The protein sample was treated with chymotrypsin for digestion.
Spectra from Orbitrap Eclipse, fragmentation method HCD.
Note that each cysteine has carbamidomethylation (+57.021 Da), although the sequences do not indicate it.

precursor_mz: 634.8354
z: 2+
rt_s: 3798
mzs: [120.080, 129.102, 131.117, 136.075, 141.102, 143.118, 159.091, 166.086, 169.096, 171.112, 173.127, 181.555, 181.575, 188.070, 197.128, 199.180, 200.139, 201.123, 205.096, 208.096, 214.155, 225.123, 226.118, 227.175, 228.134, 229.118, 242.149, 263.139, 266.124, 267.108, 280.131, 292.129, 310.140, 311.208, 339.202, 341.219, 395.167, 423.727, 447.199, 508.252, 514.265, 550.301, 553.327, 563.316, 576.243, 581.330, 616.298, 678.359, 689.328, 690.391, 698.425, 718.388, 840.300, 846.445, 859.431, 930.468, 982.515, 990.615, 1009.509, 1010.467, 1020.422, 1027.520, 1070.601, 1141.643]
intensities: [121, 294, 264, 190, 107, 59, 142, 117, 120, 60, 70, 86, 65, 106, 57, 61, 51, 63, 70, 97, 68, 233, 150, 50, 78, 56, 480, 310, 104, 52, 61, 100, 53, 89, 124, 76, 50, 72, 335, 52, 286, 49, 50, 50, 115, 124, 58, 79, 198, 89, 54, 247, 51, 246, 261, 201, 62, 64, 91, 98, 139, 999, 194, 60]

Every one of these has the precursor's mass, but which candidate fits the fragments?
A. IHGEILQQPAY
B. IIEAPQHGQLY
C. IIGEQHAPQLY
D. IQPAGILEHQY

D
Matching the b and y ions to the spectrum gives 1 for A, 3 for B, 4 for C and 10 for D.

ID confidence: 0.99
What each peak is:
ion	m/z
y9	1027.520
b2	242.149
y3	447.199
y9++	514.265
y7	859.431
b2-NH3	225.123
y8	930.468
y5	689.328
imm. Y	136.075
internal QP	226.118
internal PAGILE	581.330
b3	339.202
internal PA	169.096
y4	576.243
internal PA-CO	141.102
internal HQ	266.124
y2-H2O	292.129
y9-H2O	1009.509
a3	311.208
a2	214.155
internal IL-CO	199.180
internal GI	171.112
internal GI-CO	143.118
y2	310.140
internal LEHQ	508.252
internal EH	267.108
internal EHQ	395.167
b6-NH3	563.316
internal IL	227.175